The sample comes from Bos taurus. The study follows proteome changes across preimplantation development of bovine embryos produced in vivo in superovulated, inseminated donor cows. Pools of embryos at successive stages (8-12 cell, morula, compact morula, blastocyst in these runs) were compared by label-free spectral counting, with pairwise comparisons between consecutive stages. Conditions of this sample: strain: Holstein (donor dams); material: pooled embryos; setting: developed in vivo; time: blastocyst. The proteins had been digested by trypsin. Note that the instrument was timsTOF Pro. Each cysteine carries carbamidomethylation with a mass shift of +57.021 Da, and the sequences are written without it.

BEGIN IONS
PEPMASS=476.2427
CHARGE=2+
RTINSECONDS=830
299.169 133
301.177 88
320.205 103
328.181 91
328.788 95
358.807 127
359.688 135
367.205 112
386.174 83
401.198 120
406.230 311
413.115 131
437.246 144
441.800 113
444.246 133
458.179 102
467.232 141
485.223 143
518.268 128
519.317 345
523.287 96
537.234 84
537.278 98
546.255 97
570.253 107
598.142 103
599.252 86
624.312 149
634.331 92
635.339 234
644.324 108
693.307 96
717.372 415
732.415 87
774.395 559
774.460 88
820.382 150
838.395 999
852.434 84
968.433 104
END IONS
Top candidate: LGM(+15.99)DISATK, 99%
Elemental formula: C39H70N10O15S
Error: -3.6 ppm
Intensity explained: 49%
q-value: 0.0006
Species: Bos taurus
Precursor neutral mass: 950.471 Da
Residues whose order the peaks leave open: G2-M3, S6-K9
Peak labels: y4 406.230; y5 519.317; y6 634.331; y8 838.395; b5 546.255; y7-CH4SO 717.372; y8-CH4SO 774.395; y8-H2O 820.382; precursor-CH4SO^2 444.246; precursor-H2O^2 467.232